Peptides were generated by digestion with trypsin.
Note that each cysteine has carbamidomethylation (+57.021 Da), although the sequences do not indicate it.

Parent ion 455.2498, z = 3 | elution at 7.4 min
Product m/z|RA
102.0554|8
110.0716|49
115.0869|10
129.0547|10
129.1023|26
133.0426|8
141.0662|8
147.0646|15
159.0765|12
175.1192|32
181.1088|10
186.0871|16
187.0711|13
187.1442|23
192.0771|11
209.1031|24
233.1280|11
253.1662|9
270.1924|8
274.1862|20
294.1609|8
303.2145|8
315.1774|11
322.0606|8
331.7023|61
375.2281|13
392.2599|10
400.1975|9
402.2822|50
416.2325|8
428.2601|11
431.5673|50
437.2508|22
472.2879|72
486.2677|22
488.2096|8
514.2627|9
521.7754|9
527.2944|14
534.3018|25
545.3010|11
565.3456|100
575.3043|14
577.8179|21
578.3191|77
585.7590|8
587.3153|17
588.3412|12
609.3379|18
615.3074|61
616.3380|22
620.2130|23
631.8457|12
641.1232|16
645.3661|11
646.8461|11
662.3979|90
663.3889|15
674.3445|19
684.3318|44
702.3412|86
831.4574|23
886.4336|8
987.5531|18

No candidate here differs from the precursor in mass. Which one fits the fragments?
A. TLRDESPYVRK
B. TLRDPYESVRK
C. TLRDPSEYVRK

Candidate A, TLRDESPYVRK. Matched ions (b and y): 11 for A, 5 for B and 7 for C.

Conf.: 99%
Marked peaks:
* 565.35 = y4
* 662.40 = y5
* 702.34 = b6
* 331.70 = y5^2
* 615.31 = b5
* 402.28 = y3
* 684.33 = b6-H2O
* 129.10 = y1-H2O
* 187.14 = a2
* 486.27 = b4
* 674.34 = a6
* 587.32 = a5
* 575.30 = y9^2
* 631.85 = y10^2
* 645.37 = y5-NH3
* 514.26 = internal-LRDE
* 400.20 = b7^2
* 303.21 = y2
* 488.21 = internal-RDES
* 102.06 = immonium E